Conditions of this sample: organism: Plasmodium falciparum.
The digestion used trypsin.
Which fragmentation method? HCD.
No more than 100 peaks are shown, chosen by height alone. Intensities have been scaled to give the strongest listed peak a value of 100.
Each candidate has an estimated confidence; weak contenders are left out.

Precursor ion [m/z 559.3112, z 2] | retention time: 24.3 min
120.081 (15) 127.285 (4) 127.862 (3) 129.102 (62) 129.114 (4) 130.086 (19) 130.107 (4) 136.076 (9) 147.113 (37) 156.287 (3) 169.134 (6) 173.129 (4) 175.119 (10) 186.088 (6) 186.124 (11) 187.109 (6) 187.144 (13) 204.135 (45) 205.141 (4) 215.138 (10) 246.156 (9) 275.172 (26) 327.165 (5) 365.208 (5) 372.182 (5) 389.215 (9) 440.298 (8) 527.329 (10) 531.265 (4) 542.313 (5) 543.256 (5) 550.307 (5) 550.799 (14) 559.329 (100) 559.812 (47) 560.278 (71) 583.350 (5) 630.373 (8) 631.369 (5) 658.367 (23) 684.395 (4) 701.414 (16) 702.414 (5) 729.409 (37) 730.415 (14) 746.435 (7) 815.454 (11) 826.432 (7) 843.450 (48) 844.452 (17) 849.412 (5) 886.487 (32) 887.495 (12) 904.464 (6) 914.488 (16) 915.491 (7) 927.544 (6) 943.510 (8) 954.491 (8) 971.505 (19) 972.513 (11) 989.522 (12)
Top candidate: RGLLSMANAGK, probability 99%
Mods: none; Elemental formula: C46H84N16O14S; Calculated mass: 1116.6074 Da; Share of listed intensity explained: 60%; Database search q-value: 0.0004; Stretches of unproven order: R1-L4
Ions assigned: y1-H2O = 129.102, a1 = 129.114, y1-NH3 = 130.086, y1-H2O isotope = 130.107, y1 = 147.113, internal-AN = 186.088, y2-H2O = 186.124, y2-NH3 = 187.109, y2 = 204.135, y3 = 275.172, b7(2+) = 365.208, y4 = 389.215, b4 = 440.298, b5 = 527.329, precursor-H2O(2+) = 550.307, precursor-NH3(2+) = 550.799, a6 = 630.373, b6 = 658.367, a7 = 701.414, a7 isotope = 702.414, b7 = 729.409, b7 isotope = 730.415, a8 = 815.454, b8-NH3 = 826.432, b8 = 843.450, b8 isotope = 844.452, y9-H2O = 886.487, y9-H2O isotope = 887.495, b9 = 914.488, b9 isotope = 915.491, y10-H2O = 943.510, b10-NH3 = 954.491, b10 = 971.505, b10 isotope = 972.513